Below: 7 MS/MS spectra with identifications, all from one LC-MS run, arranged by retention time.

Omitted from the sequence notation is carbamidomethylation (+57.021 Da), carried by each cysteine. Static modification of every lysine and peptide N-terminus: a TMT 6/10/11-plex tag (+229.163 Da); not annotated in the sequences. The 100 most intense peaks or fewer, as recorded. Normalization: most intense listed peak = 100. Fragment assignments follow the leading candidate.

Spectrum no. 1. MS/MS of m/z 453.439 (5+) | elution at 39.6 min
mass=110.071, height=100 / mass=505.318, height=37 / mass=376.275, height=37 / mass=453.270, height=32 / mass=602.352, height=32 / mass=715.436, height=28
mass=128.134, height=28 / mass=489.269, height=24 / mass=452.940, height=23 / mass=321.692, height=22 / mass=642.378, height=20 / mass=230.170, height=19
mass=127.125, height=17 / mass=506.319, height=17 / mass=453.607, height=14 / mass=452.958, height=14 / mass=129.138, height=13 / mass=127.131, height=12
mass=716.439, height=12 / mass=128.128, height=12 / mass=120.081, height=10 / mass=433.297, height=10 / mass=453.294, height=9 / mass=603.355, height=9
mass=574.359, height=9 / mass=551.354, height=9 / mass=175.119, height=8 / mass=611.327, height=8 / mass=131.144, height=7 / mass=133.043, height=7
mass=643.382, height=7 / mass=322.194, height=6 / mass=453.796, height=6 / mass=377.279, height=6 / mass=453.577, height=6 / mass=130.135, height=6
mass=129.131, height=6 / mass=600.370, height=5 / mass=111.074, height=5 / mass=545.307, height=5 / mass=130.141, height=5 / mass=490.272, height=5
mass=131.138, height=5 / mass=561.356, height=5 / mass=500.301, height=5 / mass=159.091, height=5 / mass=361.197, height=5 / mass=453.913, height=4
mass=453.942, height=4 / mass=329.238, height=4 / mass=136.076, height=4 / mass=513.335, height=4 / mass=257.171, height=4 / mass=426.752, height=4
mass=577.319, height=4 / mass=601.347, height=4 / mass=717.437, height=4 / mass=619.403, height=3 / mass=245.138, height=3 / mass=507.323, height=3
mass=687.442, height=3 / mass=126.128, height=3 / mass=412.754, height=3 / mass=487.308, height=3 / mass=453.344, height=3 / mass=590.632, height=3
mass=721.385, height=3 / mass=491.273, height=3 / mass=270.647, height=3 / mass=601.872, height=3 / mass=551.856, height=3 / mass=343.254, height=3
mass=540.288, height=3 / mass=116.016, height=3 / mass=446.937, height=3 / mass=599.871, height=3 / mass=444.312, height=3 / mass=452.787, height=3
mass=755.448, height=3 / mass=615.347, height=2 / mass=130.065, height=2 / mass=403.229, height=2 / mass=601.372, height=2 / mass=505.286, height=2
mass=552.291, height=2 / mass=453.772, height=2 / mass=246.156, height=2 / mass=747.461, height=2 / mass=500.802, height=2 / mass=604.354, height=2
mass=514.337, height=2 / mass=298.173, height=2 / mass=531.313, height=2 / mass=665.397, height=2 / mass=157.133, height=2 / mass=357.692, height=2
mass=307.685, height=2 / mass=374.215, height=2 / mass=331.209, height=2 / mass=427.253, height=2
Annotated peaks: 175.119 -> y1, 246.156 -> y2, 374.215 -> y3, 577.319 -> b3, 357.692 -> b4^2, 110.071 -> imm(H), 120.081 -> imm(F), 230.170 -> whole tag, 126.128 -> reporter ion, 127.125 -> reporter ion, 127.131 -> reporter ion, 128.128 -> reporter ion, 128.134 -> reporter ion, 129.131 -> reporter ion, 129.138 -> reporter ion, 130.135 -> reporter ion, 130.141 -> reporter ion, 131.138 -> reporter ion, 131.144 -> reporter ion, 111.074 -> imm(H) iso1
What it could be:
  AFEHALSHIQHNQFQAR: 90%
Formula: C98[13C]4H152N31[15N]O27
Share of listed intensity explained: 32%
Bond coverage: 5 of 16
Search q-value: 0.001
Source protein: Perilipin-4 (Plin4, O88492)
Taxon: Mus musculus
Measured neutral mass: 2262.159 Da

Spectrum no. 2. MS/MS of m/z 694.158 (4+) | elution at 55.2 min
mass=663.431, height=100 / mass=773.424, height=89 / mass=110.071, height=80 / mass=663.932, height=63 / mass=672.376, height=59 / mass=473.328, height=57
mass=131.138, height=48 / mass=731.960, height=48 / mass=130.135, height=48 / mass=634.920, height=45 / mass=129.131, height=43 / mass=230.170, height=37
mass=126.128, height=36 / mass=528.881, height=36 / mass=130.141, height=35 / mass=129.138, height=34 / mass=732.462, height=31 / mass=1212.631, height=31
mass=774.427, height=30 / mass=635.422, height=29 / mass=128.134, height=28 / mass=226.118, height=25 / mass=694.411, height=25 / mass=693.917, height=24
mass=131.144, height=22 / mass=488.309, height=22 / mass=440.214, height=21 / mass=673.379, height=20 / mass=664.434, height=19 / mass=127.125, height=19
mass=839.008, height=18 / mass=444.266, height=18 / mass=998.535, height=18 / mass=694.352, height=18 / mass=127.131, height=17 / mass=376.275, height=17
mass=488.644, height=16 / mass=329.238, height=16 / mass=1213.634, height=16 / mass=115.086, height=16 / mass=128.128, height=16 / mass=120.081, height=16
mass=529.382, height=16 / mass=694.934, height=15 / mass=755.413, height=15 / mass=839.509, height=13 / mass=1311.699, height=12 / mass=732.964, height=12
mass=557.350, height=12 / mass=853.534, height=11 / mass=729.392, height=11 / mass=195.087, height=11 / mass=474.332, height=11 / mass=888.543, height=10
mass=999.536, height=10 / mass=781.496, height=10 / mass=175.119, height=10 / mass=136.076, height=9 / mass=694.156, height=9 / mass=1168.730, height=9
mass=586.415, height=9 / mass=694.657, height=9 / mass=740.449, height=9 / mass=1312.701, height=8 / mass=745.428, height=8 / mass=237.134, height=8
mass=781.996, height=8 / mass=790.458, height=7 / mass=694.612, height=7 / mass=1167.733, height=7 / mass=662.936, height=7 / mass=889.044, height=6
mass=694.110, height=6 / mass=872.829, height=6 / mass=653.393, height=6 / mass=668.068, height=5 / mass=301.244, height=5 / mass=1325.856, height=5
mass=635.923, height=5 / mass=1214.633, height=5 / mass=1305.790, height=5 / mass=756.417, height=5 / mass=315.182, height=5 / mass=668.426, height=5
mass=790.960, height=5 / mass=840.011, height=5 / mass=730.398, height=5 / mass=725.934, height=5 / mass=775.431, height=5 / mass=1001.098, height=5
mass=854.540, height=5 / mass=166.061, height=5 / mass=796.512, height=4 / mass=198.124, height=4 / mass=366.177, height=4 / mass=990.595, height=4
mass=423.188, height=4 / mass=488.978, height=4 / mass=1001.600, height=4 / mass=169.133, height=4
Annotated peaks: 376.275 -> y1, 473.328 -> y2, 586.415 -> y3, 528.881 -> y5^2, 634.920 -> y7^2, 1325.856 -> y8, 663.431 -> y8^2, 731.960 -> y9^2, 488.309 -> y9^3, 781.496 -> y10^2, 839.008 -> y11^2, 888.543 -> y12^2, 1001.098 -> y14^2, 329.238 -> b1, 444.266 -> b2, 557.350 -> b3, 672.376 -> b4, 773.424 -> b5, 998.535 -> b7, 1212.631 -> b9, 1311.699 -> b10, 755.413 -> b5-H2O, 301.244 -> a1, 745.428 -> a5, 694.156 -> precursor^4, 195.087 -> int(HG), 198.124 -> int(PQ-CO), 226.118 -> int(PQ), 237.134 -> int(VH), 440.214 -> int(PQVD), 796.512 -> int(PDLKI), 110.071 -> imm(H), 230.170 -> whole tag, 126.128 -> reporter ion, 127.125 -> reporter ion, 127.131 -> reporter ion, 128.128 -> reporter ion, 128.134 -> reporter ion, 129.131 -> reporter ion, 129.138 -> reporter ion, 130.135 -> reporter ion, 130.141 -> reporter ion, 131.138 -> reporter ion, 131.144 -> reporter ion, 474.332 -> y2 iso1, 488.644 -> y9^3 iso1, 488.978 -> y9^3 iso2, 529.382 -> y5^2 iso1, 635.422 -> y7^2 iso1, 635.923 -> y7^2 iso2, 663.932 -> y8^2 iso1, 664.434 -> y8^2 iso2, 673.379 -> b4 iso1, 694.411 -> precursor^4 iso1, 694.657 -> precursor^4 iso2, 732.462 -> y9^2 iso1, 732.964 -> y9^2 iso2, 756.417 -> b5-H2O iso1, 774.427 -> b5 iso1, 775.431 -> b5 iso2, 781.996 -> y10^2 iso1, 839.509 -> y11^2 iso1, 840.011 -> y11^2 iso2, 889.044 -> y12^2 iso1, 999.536 -> b7 iso1, 1001.600 -> y14^2 iso1, 1213.634 -> b9 iso1, 1214.633 -> b9 iso2, 1312.701 -> b10 iso1
What it could be:
  VDIDTPQVDVHGPDLKIPK: 99%
Formula: C117[13C]12H212N27[15N]3O36
Share of listed intensity explained: 86%
Bond coverage: 15 of 18
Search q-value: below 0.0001
Source protein: AHNAK nucleoprotein (Ahnak, E9Q616)
Taxon: Mus musculus
Measured neutral mass: 2772.603 Da

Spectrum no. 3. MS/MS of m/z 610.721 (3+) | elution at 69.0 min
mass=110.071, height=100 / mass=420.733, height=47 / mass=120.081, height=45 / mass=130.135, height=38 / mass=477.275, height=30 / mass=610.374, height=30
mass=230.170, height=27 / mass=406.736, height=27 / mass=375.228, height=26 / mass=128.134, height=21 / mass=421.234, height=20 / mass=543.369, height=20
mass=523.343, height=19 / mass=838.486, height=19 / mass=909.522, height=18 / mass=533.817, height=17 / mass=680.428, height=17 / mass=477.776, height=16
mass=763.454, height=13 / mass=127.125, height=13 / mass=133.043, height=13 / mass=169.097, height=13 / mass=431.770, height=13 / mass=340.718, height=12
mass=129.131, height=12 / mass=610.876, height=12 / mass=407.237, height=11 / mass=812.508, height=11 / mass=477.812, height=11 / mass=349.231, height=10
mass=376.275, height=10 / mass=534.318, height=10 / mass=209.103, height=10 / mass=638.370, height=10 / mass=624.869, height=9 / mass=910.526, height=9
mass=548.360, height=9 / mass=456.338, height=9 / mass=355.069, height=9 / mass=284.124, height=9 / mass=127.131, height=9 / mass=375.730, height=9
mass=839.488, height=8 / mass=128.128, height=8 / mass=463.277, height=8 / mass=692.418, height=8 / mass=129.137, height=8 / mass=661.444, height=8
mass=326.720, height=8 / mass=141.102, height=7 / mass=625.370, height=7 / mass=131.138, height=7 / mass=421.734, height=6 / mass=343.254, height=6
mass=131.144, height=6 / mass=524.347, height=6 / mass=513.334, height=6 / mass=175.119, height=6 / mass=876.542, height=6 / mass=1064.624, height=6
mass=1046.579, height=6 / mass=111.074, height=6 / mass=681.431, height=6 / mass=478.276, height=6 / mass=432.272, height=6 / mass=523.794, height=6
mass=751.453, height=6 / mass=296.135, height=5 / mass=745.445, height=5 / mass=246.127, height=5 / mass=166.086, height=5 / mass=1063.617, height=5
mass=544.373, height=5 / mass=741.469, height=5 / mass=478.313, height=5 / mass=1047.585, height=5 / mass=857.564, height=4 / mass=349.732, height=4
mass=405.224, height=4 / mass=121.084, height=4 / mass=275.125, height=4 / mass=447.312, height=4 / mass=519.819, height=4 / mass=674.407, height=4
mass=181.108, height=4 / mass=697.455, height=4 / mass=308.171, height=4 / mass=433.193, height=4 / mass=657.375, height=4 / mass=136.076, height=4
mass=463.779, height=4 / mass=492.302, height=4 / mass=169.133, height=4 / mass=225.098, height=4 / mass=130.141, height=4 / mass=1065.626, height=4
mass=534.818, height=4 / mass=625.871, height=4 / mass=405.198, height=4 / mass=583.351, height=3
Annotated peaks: 376.275 -> y1, 447.312 -> y2, 548.360 -> y3, 661.444 -> y4, 857.564 -> y6, 477.812 -> y7^2, 492.302 -> b2, 692.418 -> b4, 763.454 -> b5, 876.542 -> b6, 674.407 -> b4-H2O, 745.445 -> b5-H2O, 136.076 -> imm(Y), 230.170 -> whole tag, 127.125 -> reporter ion, 127.131 -> reporter ion, 128.128 -> reporter ion, 128.134 -> reporter ion, 129.131 -> reporter ion, 129.137 -> reporter ion, 130.135 -> reporter ion, 130.141 -> reporter ion, 131.138 -> reporter ion, 131.144 -> reporter ion, 478.313 -> y7^2 iso1
What it could be:
  YVISAIPPVLTAK: 90%
Formula: C82[13C]8H150N16[15N]2O21
Share of listed intensity explained: 23%
Bond coverage: 9 of 12
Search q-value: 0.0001
Source protein: Amine oxidase [flavin-containing] A (Maoa, Q64133)
Taxon: Mus musculus
Measured neutral mass: 1829.141 Da

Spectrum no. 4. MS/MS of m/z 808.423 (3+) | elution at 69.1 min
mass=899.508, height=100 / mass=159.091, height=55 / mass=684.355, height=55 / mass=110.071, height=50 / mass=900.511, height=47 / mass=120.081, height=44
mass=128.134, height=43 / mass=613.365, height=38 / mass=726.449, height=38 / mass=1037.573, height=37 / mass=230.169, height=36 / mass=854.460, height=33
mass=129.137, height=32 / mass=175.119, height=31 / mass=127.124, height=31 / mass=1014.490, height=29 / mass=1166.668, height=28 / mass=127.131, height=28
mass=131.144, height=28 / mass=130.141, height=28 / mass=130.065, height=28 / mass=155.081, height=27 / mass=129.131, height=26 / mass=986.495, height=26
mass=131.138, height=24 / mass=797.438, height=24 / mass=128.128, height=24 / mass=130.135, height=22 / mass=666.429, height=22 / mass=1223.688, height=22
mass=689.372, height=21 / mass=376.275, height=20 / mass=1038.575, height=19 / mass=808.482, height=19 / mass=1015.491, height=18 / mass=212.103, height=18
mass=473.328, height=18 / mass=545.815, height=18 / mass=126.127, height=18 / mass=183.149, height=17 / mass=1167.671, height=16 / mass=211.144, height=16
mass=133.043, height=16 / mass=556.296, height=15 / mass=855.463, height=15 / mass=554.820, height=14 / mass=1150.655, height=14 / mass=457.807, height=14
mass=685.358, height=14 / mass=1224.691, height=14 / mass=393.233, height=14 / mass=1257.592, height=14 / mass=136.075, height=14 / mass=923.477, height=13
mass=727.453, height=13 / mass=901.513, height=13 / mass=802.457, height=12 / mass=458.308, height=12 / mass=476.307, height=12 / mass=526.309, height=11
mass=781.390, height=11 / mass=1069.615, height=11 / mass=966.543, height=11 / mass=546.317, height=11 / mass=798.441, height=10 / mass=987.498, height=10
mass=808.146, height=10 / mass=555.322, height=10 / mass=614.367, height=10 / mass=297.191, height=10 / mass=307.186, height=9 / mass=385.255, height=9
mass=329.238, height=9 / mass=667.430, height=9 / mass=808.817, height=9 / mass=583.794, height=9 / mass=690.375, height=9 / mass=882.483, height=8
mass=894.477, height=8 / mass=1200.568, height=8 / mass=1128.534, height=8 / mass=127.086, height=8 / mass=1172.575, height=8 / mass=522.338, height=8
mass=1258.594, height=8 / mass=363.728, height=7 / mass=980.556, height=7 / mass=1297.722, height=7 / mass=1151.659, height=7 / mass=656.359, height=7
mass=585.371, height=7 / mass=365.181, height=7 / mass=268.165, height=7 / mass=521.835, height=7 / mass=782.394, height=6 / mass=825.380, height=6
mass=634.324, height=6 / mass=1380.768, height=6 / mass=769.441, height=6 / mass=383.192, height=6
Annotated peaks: 175.119 -> y1, 526.309 -> y4, 689.372 -> y5, 802.457 -> y6, 899.508 -> y7, 1069.615 -> y9, 1166.668 -> y10, 1223.688 -> y11, 393.233 -> b1, 556.296 -> b2, 684.355 -> b3, 797.438 -> b4, 854.460 -> b5, 1014.490 -> b6, 1200.568 -> b7, 1257.592 -> b8, 882.483 -> y7-NH3, 656.359 -> a3, 769.441 -> a4, 986.495 -> a6, 1172.575 -> a7, 127.086 -> int(GP-CO), 155.081 -> int(GP), 183.149 -> int(LP-CO), 211.144 -> int(LP), 212.103 -> int(GPG), 268.165 -> int(PGL), 110.071 -> imm(H), 133.043 -> imm(C(cam)), 136.075 -> imm(Y), 159.091 -> imm(W), 230.169 -> whole tag, 126.127 -> reporter ion, 127.124 -> reporter ion, 127.131 -> reporter ion, 128.128 -> reporter ion, 128.134 -> reporter ion, 129.131 -> reporter ion, 129.137 -> reporter ion, 130.135 -> reporter ion, 130.141 -> reporter ion, 131.138 -> reporter ion, 131.144 -> reporter ion, 685.358 -> b3 iso1, 690.375 -> y5 iso1, 798.441 -> b4 iso1, 855.463 -> b5 iso1, 900.511 -> y7 iso1, 901.513 -> y7 iso2, 987.498 -> a6 iso1, 1015.491 -> b6 iso1, 1167.671 -> y10 iso1, 1224.691 -> y11 iso1, 1258.594 -> b8 iso1
What it could be:
  YYQLGCWGPGLPLYTLHR: 99%
Formula: C112[13C]4H168N27[15N]O27S
Share of listed intensity explained: 66%
Bond coverage: 14 of 17
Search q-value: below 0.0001
Source protein: Dipeptidyl peptidase 4 (Dpp4, P28843)
Taxon: Mus musculus
Measured neutral mass: 2422.247 Da

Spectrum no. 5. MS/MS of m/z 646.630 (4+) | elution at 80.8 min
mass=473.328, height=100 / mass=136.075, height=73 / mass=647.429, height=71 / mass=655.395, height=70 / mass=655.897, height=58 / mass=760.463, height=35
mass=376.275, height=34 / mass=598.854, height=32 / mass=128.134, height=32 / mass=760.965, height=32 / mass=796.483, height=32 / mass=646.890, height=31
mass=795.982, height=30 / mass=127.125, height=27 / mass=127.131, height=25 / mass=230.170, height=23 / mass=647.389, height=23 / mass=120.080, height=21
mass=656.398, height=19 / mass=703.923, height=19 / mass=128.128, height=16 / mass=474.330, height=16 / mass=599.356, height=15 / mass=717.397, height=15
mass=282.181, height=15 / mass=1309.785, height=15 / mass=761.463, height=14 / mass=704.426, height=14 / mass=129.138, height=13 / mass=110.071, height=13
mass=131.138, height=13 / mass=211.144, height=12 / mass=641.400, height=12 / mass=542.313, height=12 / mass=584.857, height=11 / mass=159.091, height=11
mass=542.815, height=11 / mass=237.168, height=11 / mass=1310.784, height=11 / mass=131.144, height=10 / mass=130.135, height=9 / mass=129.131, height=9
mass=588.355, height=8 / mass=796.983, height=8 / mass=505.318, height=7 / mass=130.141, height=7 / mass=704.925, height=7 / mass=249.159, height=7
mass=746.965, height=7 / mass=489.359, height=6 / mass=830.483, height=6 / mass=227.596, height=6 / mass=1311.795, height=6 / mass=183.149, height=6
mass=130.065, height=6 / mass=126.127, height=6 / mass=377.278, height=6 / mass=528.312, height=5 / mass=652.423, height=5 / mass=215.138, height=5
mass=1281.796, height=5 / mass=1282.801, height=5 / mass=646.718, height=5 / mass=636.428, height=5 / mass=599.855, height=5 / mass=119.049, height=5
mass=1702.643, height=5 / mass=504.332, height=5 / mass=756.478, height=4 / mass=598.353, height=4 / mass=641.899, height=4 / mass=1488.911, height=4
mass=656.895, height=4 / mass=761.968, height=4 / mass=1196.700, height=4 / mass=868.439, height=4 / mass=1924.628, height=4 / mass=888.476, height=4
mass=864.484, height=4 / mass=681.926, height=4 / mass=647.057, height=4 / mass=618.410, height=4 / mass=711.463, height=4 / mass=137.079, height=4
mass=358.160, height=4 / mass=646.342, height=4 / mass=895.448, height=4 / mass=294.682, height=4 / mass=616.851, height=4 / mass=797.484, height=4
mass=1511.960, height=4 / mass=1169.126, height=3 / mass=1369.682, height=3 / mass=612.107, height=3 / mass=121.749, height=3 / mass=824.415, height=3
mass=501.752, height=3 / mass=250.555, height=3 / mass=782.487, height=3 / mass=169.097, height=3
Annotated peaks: 376.275 -> y1, 473.328 -> y2, 237.168 -> y2^2, 588.355 -> y3, 294.682 -> y3^2, 717.397 -> y4, 830.483 -> y5, 542.313 -> b7^2, 1196.700 -> b8, 598.854 -> b8^2, 1309.785 -> b9, 655.395 -> b9^2, 703.923 -> b10^2, 760.463 -> b11^2, 795.982 -> b12^2, 1281.796 -> a9, 183.149 -> int(PL-CO), 211.144 -> int(PL), 282.181 -> int(PLA), 358.160 -> int(IED), 136.075 -> imm(Y), 230.170 -> whole tag, 126.127 -> reporter ion, 127.125 -> reporter ion, 127.131 -> reporter ion, 128.128 -> reporter ion, 128.134 -> reporter ion, 129.131 -> reporter ion, 129.138 -> reporter ion, 130.135 -> reporter ion, 130.141 -> reporter ion, 131.138 -> reporter ion, 131.144 -> reporter ion, 137.079 -> imm(Y) iso1, 377.278 -> y1 iso1, 474.330 -> y2 iso1, 542.815 -> b7^2 iso1, 599.356 -> b8^2 iso1, 599.855 -> b8^2 iso2, 655.897 -> b9^2 iso1, 656.398 -> b9^2 iso2, 656.895 -> b9^2 iso3, 704.426 -> b10^2 iso1, 704.925 -> b10^2 iso2, 760.965 -> b11^2 iso1, 761.463 -> b11^2 iso2, 761.968 -> b11^2 iso3, 796.483 -> b12^2 iso1, 796.983 -> b12^2 iso2, 797.484 -> b12^2 iso3, 1282.801 -> a9 iso1, 1310.784 -> b9 iso1, 1311.795 -> b9 iso2
What it could be:
  MLRPLNELLPLAYIEDPK: 99%
Formula: C114[13C]8H201N25[15N]2O31S
Share of listed intensity explained: 73%
Bond coverage: 11 of 17
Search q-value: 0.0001
Source protein: Murinoglobulin-1 (Mug1, P28665)
Taxon: Mus musculus
Measured neutral mass: 2582.491 Da

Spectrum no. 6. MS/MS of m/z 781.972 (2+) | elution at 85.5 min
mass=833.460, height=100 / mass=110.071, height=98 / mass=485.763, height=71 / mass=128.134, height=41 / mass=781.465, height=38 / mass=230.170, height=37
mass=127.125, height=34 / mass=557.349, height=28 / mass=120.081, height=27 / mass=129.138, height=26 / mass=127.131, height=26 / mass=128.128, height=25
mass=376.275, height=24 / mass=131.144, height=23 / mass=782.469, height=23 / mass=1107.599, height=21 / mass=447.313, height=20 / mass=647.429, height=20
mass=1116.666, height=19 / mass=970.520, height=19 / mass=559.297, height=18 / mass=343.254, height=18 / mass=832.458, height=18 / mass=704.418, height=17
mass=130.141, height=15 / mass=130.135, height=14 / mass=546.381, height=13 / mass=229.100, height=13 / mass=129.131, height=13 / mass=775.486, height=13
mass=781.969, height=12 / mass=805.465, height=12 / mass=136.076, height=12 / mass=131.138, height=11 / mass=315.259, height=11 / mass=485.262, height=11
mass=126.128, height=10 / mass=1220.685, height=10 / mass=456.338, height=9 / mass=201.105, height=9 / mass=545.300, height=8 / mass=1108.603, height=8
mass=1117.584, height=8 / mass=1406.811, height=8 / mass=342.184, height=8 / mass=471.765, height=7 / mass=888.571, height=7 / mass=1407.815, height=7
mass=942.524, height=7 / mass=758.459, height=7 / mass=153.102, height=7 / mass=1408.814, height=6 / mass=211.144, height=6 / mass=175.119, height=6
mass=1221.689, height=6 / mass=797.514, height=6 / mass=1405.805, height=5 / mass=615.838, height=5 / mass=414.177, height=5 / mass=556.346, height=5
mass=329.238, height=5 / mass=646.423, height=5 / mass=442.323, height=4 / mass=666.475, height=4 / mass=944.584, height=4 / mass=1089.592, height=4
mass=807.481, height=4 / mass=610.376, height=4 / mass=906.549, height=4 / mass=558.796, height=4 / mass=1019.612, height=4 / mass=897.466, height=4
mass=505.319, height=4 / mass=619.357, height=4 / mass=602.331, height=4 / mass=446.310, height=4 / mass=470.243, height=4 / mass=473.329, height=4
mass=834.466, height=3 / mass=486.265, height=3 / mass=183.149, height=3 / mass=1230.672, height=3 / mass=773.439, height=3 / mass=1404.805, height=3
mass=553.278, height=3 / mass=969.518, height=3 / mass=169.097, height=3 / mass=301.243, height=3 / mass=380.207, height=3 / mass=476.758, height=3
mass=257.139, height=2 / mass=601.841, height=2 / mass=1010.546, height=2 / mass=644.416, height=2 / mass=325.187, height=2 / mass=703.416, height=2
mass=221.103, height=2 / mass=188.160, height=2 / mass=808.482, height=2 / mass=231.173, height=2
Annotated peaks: 175.119 -> y1, 619.357 -> y5, 897.466 -> y7, 1010.546 -> y8, 1107.599 -> y9, 1220.685 -> y10, 343.254 -> b1, 456.338 -> b2, 666.475 -> b4, 797.514 -> b5, 944.584 -> b6, 602.331 -> y5-NH3, 315.259 -> a1, 781.969 -> precursor^2, 120.081 -> imm(F), 136.076 -> imm(Y), 230.170 -> whole tag, 126.128 -> reporter ion, 127.125 -> reporter ion, 127.131 -> reporter ion, 128.128 -> reporter ion, 128.134 -> reporter ion, 129.131 -> reporter ion, 129.138 -> reporter ion, 130.135 -> reporter ion, 130.141 -> reporter ion, 131.138 -> reporter ion, 131.144 -> reporter ion, 231.173 -> whole tag iso1, 782.469 -> precursor^2 iso1, 1108.603 -> y9 iso1, 1221.689 -> y10 iso1
What it could be:
  ILPIMFPALYR: 99%
Formula: C74[13C]4H124N15[15N]O15S
Share of listed intensity explained: 38%
Bond coverage: 7 of 10
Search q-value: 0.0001
Source protein: Serine/threonine-protein phosphatase 2A 56 kDa regulatory subunit (Ppp2r5d, Q7TNL5)
Taxon: Mus musculus
Measured neutral mass: 1561.929 Da
Likely interfering peptide: VLDFEHFLPMLQTVAK (3+), giving 376.275 -> y1, 442.323 -> b2, 447.313 -> y2, 546.381 -> y3, 557.349 -> b3, 647.429 -> y4, 704.418 -> b4, 775.486 -> y5, 833.460 -> b5, 888.571 -> y6, 970.520 -> b6, 1019.612 -> y7, 1116.666 -> y8, 1117.584 -> b7, 1230.672 -> b8

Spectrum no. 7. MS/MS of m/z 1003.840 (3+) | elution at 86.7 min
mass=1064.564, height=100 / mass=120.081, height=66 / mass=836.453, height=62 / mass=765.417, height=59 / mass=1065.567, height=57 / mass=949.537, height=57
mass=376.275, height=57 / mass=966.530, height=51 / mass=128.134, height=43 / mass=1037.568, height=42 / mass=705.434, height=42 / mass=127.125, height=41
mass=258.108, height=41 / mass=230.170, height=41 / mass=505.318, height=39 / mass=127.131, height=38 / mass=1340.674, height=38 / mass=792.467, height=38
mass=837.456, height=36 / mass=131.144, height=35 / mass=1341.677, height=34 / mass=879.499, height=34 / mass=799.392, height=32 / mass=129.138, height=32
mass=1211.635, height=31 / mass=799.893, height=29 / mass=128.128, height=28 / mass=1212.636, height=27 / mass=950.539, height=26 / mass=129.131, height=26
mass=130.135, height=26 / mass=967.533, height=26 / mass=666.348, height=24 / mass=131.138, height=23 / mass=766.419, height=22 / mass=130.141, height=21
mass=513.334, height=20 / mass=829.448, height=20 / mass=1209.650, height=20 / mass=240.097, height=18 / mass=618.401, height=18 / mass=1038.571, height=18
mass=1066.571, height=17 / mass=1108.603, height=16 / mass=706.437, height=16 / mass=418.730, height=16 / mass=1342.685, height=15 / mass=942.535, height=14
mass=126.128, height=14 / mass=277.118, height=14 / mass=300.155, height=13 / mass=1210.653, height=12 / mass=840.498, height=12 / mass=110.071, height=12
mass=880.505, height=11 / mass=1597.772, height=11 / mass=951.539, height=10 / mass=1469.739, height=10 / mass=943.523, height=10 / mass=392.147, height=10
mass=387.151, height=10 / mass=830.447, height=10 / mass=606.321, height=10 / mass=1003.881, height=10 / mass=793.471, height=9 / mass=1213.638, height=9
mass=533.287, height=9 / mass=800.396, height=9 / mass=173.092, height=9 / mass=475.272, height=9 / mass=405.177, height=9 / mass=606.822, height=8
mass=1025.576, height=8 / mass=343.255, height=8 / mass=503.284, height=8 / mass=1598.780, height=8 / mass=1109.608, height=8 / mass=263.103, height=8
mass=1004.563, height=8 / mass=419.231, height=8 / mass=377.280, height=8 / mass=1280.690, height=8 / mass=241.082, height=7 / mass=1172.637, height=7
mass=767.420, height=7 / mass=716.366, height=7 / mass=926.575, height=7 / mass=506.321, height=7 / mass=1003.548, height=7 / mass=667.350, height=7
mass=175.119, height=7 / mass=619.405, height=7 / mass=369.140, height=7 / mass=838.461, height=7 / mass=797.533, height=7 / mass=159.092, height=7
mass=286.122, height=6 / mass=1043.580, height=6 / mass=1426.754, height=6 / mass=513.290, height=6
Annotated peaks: 376.275 -> y1, 513.334 -> y2, 840.498 -> y5, 343.255 -> b1, 716.366 -> b4, 829.448 -> b5, 942.535 -> b6, 1043.580 -> b7, 1025.576 -> b7-H2O, 1172.637 -> b8-H2O, 110.071 -> imm(H), 120.081 -> imm(F), 230.170 -> whole tag, 126.128 -> reporter ion, 127.125 -> reporter ion, 127.131 -> reporter ion, 128.128 -> reporter ion, 128.134 -> reporter ion, 129.131 -> reporter ion, 129.138 -> reporter ion, 130.135 -> reporter ion, 130.141 -> reporter ion, 131.138 -> reporter ion, 131.144 -> reporter ion, 377.280 -> y1 iso1, 830.447 -> b5 iso1
What it could be:
  IEDELITFVCETASATCPMVHK: 99%
Formula: C125[13C]8H215N29[15N]2O41S3
Share of listed intensity explained: 30%
Bond coverage: 8 of 21
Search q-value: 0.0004
Source protein: Collagen alpha-1(XIV) chain (Col14a1, Q80X19)
Taxon: Mus musculus
Measured neutral mass: 3008.498 Da
Likely interfering peptide: LCYVALDFEQEMATAASSSSLEK (3+), giving 503.284 -> b2, 505.318 -> y2, 618.401 -> y3, 666.348 -> b3, 705.434 -> y4, 765.417 -> b4, 792.467 -> y5, 836.453 -> b5, 879.499 -> y6, 949.537 -> b6, 966.530 -> y7, 1037.568 -> y8, 1064.564 -> b7, 1108.603 -> y9, 1209.650 -> y10, 1211.635 -> b8, 1280.690 -> y11, 1340.674 -> b9, 1597.772 -> b11

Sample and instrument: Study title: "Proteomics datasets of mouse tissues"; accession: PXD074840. Origin (species): Mus musculus. Sample conditions: strain: C57BL/6N; sex: male and female mixed in TMT set. Protease for the digest: trypsin. Fragment spectra were generated by HCD and measured on Orbitrap Exploris 240.